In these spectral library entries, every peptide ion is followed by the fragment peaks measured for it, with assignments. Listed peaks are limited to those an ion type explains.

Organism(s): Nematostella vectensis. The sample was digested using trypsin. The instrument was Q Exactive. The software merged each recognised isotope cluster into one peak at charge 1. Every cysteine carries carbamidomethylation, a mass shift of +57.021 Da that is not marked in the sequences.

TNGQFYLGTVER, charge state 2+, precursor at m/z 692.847
101.071 ... 18 imm Q
120.081 ... 19 imm F
136.076 ... 26 imm Y
158.092 ... 14 y1-NH3
172.071 ... 10 NG internal
175.119 ... 23 y1
186.087 ... 34 GQ internal
198.087 ... 7 b2-H2O
199.071 ... 10 b2-NH3
216.098 ... 42 b2
255.108 ... 10 b3-H2O
258.145 ... 10 GTV internal
273.119 ... 33 b3
304.163 ... 6 y2
383.166 ... 8 b4-H2O
384.150 ... 28 b4-NH3
386.199 ... 10 y3-NH3
401.178 ... 9 b4
504.279 ... 10 y4
531.218 ... 6 b5-NH3
561.299 ... 87 y5
674.384 ... 70 y6
837.445 ... 95 y7
984.514 ... 100 y8
1112.568 ... 13 y9
1169.598 ... 47 y10
Confidence: high

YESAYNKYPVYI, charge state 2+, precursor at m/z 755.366
265.118 ... 74 a2
293.113 ... 48 b2
295.165 ... 100 y2
360.191 ... 13 YPV internal
362.133 ... 12 b3-H2O
380.145 ... 9 b3
433.171 ... 10 b4-H2O
491.289 ... 23 y4
856.384 ... 12 b7
1001.433 ... 16 b8-H2O
1002.419 ... 12 b8-NH3
1019.446 ... 54 b8
1116.499 ... 11 b9
1198.544 ... 12 b10-NH3
1215.567 ... 64 b10
1217.622 ... 15 y10
Confidence: high